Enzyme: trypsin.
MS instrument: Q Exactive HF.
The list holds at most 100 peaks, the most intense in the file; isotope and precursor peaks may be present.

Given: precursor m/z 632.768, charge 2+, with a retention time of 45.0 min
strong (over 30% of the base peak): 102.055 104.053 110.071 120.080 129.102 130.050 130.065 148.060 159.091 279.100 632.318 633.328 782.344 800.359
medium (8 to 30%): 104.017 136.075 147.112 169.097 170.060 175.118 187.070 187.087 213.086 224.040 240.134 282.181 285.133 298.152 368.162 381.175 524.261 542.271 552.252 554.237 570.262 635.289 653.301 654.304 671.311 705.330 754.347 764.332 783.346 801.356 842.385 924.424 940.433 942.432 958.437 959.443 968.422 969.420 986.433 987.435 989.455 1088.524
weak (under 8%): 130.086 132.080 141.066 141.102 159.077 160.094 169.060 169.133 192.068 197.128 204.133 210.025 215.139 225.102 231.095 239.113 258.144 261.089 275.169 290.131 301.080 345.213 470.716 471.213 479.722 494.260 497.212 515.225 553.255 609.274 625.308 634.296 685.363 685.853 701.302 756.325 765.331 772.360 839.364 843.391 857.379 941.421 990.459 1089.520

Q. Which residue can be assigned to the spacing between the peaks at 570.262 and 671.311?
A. The spacing comes out at 101.049. That corresponds to threonine (T), residue mass 101.048.

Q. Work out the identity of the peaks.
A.
148.060 y1
104.053 Imm-M
159.091 Imm-W
782.344 b7-H2O
279.100 y2
130.050 y1-H2O
800.359 b7
120.080 Imm-F
110.071 Imm-H
102.055 a1
986.433 b8
968.422 b8-H2O
653.301 b6-H2O
552.252 b5-H2O
671.311 b6
570.262 b5
783.346 b7-H2O isotope
958.437 a8
285.133 int(FH)
542.271 a5
969.420 b8-H2O isotope
187.070 b2
801.356 b7 isotope
987.435 b8 isotope
654.304 b6-H2O isotope
213.086 int(TE-H2O)
554.237 int(HTEW)
959.443 a8 isotope
239.113 int(HT)
515.225 int(FHTE)
231.095 int(TE)
159.077 a2
261.089 y2-H2O
160.094 Imm-W isotope
169.060 b2-H2O
258.144 a3
553.255 b5-H2O isotope
772.360 a7

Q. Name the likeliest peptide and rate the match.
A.
* EGVFHTEWME | 0.99

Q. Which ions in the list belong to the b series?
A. b2, b5, b6, b7 and b8.